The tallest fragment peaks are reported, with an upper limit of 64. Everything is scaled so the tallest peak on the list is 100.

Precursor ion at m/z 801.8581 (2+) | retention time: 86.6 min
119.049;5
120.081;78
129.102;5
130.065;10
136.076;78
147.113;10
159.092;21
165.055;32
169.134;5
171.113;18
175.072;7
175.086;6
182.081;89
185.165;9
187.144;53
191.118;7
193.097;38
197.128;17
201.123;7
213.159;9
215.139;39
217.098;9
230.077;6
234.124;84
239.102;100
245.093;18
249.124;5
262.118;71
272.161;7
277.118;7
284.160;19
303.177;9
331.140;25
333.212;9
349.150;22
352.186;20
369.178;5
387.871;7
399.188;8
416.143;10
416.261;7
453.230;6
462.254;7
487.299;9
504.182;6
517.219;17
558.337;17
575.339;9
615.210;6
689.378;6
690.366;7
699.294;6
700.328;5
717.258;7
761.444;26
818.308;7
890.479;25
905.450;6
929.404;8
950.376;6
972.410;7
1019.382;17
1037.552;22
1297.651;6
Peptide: NFSWNDADSLTLGY (99%)
Modified residues: none; Calculated mass: 1601.6998 Da; Explained intensity: 66%
Explained peaks:
119.049;5 none
120.081;78 imm. F
129.102;5 none
130.065;10 none
136.076;78 imm. Y
147.113;10 none
159.092;21 imm. W
165.055;32 none
169.134;5 none
171.113;18 internal-LG
175.072;7 none
175.086;6 none
182.081;89 y1
185.165;9 none
187.144;53 internal-LT-CO
191.118;7 none
193.097;38 none
197.128;17 internal-LT-H2O
201.123;7 internal-SL
213.159;9 none
215.139;39 internal-LT
217.098;9 none
230.077;6 internal-ND
234.124;84 a2
239.102;100 y2
245.093;18 b2-NH3
249.124;5 none
262.118;71 b2
272.161;7 internal-TLG
277.118;7 none
284.160;19 none
303.177;9 none
331.140;25 b3-H2O
333.212;9 none
349.150;22 b3
352.186;20 y3
369.178;5 none
387.871;7 none
399.188;8 none
416.143;10 internal-NDAD
416.261;7 none
453.230;6 y4
462.254;7 none
487.299;9 none
504.182;6 none
517.219;17 b4-H2O
558.337;17 none
575.339;9 none
615.210;6 none
689.378;6 none
690.366;7 none
699.294;6 none
700.328;5 none
717.258;7 none
761.444;26 none
818.308;7 b7-NH3
890.479;25 none
905.450;6 none
929.404;8 none
950.376;6 none
972.410;7 none
1019.382;17 b9-H2O
1037.552;22 none
1297.651;6 none

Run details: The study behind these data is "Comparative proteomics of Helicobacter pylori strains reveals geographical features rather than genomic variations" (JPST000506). Digestion: trypsin.